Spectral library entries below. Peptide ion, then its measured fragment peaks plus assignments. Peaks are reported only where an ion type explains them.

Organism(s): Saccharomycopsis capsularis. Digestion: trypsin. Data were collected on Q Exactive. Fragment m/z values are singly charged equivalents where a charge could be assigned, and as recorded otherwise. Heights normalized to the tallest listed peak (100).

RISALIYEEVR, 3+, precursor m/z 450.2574
541.342[100%] (b5)|136.075[88%] (immonium Y)|695.330[71%] (y5)|513.347[52%] (a5)|532.270[41%] (y4)|428.259[40%] (b4)|
274.186[39%] (y2)|654.425[34%] (b6)|175.118[32%] (y1)|626.430[26%] (a6)|403.228[23%] (y3)|199.180[17%] (internal LI-CO)|
265.117[12%] (internal YE-CO)|400.264[11%] (a4)|293.111[9%] (internal YE)|158.092[8%] (y1-NH3)|201.122[8%] (internal IS)|514.257[7%] (y4-H2O)|
227.174[7%] (internal LI)|257.160[7%] (y2-NH3)|112.086[6%] (immonium R-NH3)|157.108[5%] (y1-H2O)|102.055[4%] (immonium E)|422.152[4%] (internal YEE)
Match probability: 99%

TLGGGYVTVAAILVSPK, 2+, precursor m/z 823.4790
187.143[100%] (a2)|136.075[66%] (immonium Y)|215.138[32%] (b2)|998.618[32%] (y10)|331.196[25%] (y3)|147.112[22%] (y1)|
129.102[19%] (y1-H2O)|185.164[18%] (internal LV-CO)|244.164[16%] (y2)|213.159[16%] (internal LV)|531.252[15%] (b6-H2O)|201.122[13%] (internal VT)|
130.086[13%] (y1-NH3)|1097.692[11%] (y11)|197.128[10%] (b2-H2O)|173.128[8%] (internal VT-CO)|368.191[8%] (b5-H2O)|897.568[7%] (y9)|
143.117[7%] (internal LG-CO)|335.134[6%] (internal GGGY)|543.347[5%] (y5)|242.149[5%] (internal VAA)|171.112[5%] (internal LG)|183.112[5%] (internal VT-H2O)|
272.161[5%] (b3)
Match probability: 99%